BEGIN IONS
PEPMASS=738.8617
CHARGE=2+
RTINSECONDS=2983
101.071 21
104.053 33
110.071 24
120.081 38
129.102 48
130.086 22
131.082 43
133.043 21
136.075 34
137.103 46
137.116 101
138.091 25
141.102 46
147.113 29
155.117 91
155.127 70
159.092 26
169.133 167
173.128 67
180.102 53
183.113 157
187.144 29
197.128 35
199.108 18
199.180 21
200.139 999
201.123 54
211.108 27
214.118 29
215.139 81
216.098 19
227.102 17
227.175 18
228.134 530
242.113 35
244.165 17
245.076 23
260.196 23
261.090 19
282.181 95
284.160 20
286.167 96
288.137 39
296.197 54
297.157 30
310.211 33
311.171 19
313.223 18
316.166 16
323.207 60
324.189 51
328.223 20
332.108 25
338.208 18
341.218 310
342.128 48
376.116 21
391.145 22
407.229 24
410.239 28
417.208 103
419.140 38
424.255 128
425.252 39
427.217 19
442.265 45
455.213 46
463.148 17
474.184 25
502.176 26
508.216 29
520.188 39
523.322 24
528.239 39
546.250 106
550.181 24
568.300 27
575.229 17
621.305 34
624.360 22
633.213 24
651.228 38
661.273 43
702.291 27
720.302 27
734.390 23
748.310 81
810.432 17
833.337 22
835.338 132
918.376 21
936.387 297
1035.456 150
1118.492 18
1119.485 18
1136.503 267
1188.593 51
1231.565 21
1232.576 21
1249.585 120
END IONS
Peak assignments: 104.053 (immonium M), 137.116 (y1-H2O), 155.127 (y1), 173.128 (internal TV-CO), 183.113 (internal TV-H2O), 187.144 (internal LT-CO), 197.128 (internal LT-H2O), 199.180 (internal LL-CO), 200.139 (a2), 201.123 (internal TV), 211.108 (b2-NH3), 215.139 (internal LT), 227.175 (internal LL), 228.134 (b2), 245.076 (internal DE), 261.090 (internal EM), 286.167 (y2), 310.211 (internal LLT-H2O), 313.223 (a3), 323.207 (b3-H2O), 324.189 (b3-NH3), 328.223 (internal LLT), 332.108 (internal SDE), 341.218 (b3), 376.116 (internal DEM), 391.145 (internal TSSD), 417.208 (y3), 419.140 (internal SSDE), 424.255 (b4-H2O), 442.265 (b4), 463.148 (internal SDEM), 523.322 (b5-H2O), 528.239 (y4-H2O), 546.250 (y4), 661.273 (y5), 748.310 (y6), 835.338 (y7), 918.376 (y8-H2O), 936.387 (y8), 1035.456 (y9), 1118.492 (y10-H2O), 1119.485 (y10-NH3), 1136.503 (y10), 1249.585 (y11)
Sequence: NLLTVTSSDEMMK(+8) (confident)
Calculated mass: 1475.7091 Da | Mass error: -0.2 ppm | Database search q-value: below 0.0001 | Taxon: Homo sapiens | Neutral mass: 1475.709 Da | Order taken from the database: N1-L2

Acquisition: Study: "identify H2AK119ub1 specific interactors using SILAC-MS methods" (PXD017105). Organism of origin: Homo sapiens. Digested with trypsin. Note that the data were acquired on Q Exactive with HCD fragmentation.